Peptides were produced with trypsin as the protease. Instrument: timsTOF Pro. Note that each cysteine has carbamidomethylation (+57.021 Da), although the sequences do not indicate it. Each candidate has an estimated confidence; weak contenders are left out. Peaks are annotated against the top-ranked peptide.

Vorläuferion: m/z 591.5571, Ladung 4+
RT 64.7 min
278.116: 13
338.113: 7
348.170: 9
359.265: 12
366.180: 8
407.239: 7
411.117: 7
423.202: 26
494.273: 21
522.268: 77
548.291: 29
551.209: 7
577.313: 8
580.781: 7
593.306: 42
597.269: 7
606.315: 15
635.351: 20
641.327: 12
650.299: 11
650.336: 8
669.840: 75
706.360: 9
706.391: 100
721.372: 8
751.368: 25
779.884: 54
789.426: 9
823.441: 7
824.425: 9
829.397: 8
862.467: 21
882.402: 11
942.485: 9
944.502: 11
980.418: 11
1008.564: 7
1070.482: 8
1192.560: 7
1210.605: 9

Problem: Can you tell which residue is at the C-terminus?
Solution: Lysine (K).

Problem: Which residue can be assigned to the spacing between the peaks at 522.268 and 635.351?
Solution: Gap 113.083: leucine or isoleucine (L/I), residue mass 113.084.

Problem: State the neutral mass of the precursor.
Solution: 2362.199 Da; that is (m/z − 1.00728) times 4.

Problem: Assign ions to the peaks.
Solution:
y3 +LVK	359.265
y6 +DYW	823.441
y8 +GK	1008.564
y9^2+ +S	548.291
y10 +D	1210.605
y11^2+ +A	641.327
y12^2+ +G	669.840
y13^2+ +Y	751.368
y14^2+ +G	779.884
b3 +LDH	366.180
b4 +G	423.202
b5 +V	522.268
b6 +L	635.351
b7 +A	706.391
b9 +VG	862.467
b12^2+ +YGA	577.313
b3-H2O	348.170
a5	494.273
internal-GYG	278.116
internal-HGVL	407.239

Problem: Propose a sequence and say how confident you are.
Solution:
  LDHGVLAVGYGADSGKDYWLVK | 99%